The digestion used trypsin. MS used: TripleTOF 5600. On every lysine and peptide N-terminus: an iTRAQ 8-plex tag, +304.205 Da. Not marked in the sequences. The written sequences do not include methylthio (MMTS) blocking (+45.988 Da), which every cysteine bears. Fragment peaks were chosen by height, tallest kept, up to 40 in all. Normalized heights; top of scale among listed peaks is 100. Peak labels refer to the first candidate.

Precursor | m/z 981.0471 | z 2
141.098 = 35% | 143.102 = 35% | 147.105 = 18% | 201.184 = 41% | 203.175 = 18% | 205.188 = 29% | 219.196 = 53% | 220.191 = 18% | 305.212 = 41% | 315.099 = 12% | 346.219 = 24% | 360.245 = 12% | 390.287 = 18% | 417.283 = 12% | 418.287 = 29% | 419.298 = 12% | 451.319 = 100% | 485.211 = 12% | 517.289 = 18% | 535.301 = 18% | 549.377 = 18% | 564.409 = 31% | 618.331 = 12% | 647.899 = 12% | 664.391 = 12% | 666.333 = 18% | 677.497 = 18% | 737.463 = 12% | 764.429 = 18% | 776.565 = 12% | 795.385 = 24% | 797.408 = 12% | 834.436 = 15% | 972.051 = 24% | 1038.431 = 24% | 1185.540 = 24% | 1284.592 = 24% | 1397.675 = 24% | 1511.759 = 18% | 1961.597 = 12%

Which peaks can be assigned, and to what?
451.319 -> y1 | 564.409 -> y2 | 677.497 -> y3 | 776.565 -> y4 | 535.301 -> b2 | 666.333 -> b3 | 795.385 -> b4 | 1185.540 -> b7 | 1284.592 -> b8 | 1397.675 -> b9 | 517.289 -> b2-H2O | 972.051 -> precursor-H2O++ | 305.212 -> cleaved tag

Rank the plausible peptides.
TEMENEFVLIK (prob. 0.99)

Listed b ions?
b2, b3, b4, b7, b8 and b9.

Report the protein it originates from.
Keratin, type II cytoskeletal 8 (KRT8, P05787), residues 187 to 197.